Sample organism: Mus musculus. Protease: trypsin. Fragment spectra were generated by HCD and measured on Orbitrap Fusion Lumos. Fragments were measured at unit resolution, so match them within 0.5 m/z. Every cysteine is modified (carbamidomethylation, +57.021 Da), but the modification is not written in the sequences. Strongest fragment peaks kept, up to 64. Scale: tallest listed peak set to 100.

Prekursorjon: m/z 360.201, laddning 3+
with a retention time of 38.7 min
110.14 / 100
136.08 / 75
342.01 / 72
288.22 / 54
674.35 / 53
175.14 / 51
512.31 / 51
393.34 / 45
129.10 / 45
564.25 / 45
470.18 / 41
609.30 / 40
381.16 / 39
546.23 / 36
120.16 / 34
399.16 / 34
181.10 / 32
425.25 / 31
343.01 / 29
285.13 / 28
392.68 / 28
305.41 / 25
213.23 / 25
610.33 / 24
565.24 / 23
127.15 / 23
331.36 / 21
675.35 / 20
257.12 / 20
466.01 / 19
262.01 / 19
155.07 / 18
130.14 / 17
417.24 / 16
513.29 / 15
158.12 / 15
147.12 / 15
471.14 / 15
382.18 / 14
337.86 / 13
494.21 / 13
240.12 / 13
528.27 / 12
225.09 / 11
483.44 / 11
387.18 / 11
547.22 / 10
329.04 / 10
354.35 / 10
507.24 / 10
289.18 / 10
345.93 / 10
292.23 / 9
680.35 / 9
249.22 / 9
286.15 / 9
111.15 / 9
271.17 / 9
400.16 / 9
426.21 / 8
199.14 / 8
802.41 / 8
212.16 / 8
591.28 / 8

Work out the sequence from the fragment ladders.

The neutral mass calculated from the precursor m/z 360.201 and charge 3+ is 1077.581 Da.

For the y series, read from the C-terminus and start from water plus a proton (19.018):
y1 175.14: +156.12 = R
y2 288.22: +113.08 = L/I
y3 417.24: +129.02 = E
y4 546.23: +128.99 = E
y5 674.35: +128.12 = K/Q
y6 802.41: +128.06 = K/Q
Between the last y ion and the whole peptide (MH+): 276.18 = a gap consistent with E + F, or E + M(+15.99), or L/I + Y

Putting the steps together: [276.18](K/Q)(K/Q)EELR. This is not a full sequence. Mass does not tell L from I, so L stands for either.

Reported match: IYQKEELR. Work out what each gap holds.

- IY: calculated 276.147, observed 276.18
Calculated mass 1077.582 Da; observed 1077.581 Da.

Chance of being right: 0.99
Annotation: {"y(1)": 175.14, "y(2)": 288.22, "y(3)": 417.24, "y(4)": 546.23, "y(5)": 674.35, "y(5)++": 337.86, "y(6)": 802.41, "y(7)++": 483.44, "y(1)-NH3": 158.12, "y(2)-NH3": 271.17, "a(2)": 249.22, "b(3)-H2O or b(6)-H2O++": 387.18, "p-H2O+++": 354.35, "imm Y": 136.08, "y(4) isotope": 547.22, "y(5) isotope": 675.35}